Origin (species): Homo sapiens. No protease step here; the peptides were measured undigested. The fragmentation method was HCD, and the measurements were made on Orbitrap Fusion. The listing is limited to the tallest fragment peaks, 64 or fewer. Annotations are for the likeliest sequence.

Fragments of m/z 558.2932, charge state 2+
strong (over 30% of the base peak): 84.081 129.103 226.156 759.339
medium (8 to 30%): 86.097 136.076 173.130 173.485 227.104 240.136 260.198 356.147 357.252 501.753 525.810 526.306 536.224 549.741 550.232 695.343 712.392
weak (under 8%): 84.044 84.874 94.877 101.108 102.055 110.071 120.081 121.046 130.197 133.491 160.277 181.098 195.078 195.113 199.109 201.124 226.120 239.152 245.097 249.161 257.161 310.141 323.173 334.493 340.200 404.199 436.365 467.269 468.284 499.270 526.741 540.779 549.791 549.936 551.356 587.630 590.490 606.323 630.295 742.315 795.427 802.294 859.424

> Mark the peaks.
260.198 is y2, 357.252 is y3, 712.392 is y6, 859.424 is y7, 257.161 is b2, 404.199 is b3, 630.295 is b5, 759.339 is b6, 468.284 is y4-H2O, 795.427 is y7-CH4SO, 239.152 is b2-H2O, 240.136 is b2-NH3, 340.200 is b3-CH4SO, 695.343 is b6-CH4SO, 742.315 is b6-NH3, 101.108 is a1, 356.147 is int(PEE), 84.044 is immonium E-H2O, 84.081 is immonium K-NH3, 86.097 is immonium L/I, 102.055 is immonium E

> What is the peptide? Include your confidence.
{"KQM[Oxidation]PEEPKL": "99%"}

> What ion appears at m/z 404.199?
The signal at m/z 404.199 is annotated b3: the first 3 residues (KQM), charge 1+.

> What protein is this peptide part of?
SEC23-interacting protein (SEC23IP, Q9Y6Y8), residues 623 to 631.